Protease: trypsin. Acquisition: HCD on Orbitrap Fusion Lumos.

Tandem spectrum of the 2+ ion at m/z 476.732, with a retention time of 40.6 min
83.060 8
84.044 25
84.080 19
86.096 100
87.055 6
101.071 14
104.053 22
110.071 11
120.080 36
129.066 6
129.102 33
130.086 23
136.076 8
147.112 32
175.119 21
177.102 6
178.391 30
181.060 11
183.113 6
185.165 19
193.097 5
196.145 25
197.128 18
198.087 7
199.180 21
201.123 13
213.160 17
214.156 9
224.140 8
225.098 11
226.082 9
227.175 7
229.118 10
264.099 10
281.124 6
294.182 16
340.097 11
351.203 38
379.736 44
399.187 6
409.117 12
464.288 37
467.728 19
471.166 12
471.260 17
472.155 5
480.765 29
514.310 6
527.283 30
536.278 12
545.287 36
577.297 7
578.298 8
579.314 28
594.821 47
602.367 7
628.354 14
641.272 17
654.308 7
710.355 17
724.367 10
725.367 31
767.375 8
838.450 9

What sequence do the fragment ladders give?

The precursor, m/z 476.732 with charge state 2+, has neutral mass 951.449 Da.

The y-ion series, read from the C-terminus, with a start of 19.018 (water plus a proton):
y1 147.112: +128.094 = K
y2 294.182: +147.070 = F
y3 351.203: +57.021 = G
y4 464.288: +113.085 = L/I
y5 579.314: +115.026 = D
y6 710.355: +131.041 = M
The gap from the last y ion to the whole peptide (MH+) is 242.10, which corresponds to a gap that fits N + Q (order open)

The steps fix [242.10]MDLGFK, where a mass stands for residues that they leave open. Leu and Ile weigh the same, so both are written L.

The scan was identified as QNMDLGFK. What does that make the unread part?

242.10 = QN (calculated 242.102)
Its calculated mass is 951.448 Da, and the precursor gives 951.449.

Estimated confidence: very strong
Annotation: y1 at 147.11 | y2 at 294.18 | y3 at 351.20 | y4 at 464.29 | y5 at 579.31 | y6 at 710.36 | y1-H2O at 129.10 | y1-NH3 at 130.09 | b2-H2O at 225.10 | b2-NH3 at 226.08 | b4-H2O at 471.17 | b4-NH3 at 472.16 | b6-H2O at 641.27 | a1 at 101.07 | p-H2O 2+ at 467.73 | Q-NH3 immonium at 84.04 | K-NH3 immonium at 84.08 | L/I immonium at 86.10 | N immonium at 87.06 | M immonium at 104.05 | F immonium at 120.08